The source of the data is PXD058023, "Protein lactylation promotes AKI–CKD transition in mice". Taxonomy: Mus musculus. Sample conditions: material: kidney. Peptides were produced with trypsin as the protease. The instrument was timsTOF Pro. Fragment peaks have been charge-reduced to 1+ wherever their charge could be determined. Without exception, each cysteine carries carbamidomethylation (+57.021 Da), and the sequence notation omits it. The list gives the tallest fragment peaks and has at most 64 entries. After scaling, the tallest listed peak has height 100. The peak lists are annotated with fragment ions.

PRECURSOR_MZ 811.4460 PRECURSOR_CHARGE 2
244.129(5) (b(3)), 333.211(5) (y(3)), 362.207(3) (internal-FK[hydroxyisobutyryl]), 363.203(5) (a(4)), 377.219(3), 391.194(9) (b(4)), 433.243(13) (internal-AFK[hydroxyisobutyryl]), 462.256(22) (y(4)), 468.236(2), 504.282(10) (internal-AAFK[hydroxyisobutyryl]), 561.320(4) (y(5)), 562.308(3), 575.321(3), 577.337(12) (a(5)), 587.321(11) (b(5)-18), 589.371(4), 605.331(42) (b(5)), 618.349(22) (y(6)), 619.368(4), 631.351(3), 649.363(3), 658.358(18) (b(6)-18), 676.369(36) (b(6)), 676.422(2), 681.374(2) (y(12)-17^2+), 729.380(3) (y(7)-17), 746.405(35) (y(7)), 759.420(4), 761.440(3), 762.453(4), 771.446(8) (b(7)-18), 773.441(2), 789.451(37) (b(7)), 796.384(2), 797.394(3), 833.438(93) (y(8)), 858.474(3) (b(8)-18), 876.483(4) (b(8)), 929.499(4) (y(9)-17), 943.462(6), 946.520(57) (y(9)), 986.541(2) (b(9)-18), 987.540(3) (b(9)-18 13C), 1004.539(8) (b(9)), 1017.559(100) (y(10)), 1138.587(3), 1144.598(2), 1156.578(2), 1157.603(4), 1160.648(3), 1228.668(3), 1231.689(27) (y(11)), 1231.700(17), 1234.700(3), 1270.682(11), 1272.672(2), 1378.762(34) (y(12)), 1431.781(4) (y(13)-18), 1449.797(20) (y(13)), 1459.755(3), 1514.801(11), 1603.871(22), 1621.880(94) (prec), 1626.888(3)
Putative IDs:
1) TAAFK[hydroxyisobutyryl]AISQGVESVK 90%
Theoretical neutral mass: 1620.8723 Da | Error: +3.2 ppm | Share of listed intensity explained: 84% | Cleavages seen: 11 of 14 | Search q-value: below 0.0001 | From protein: Mitochondrial import inner membrane translocase subunit TIM44 (Timm44, O35857) | Species: Mus musculus | Precursor neutral mass: 1620.877 Da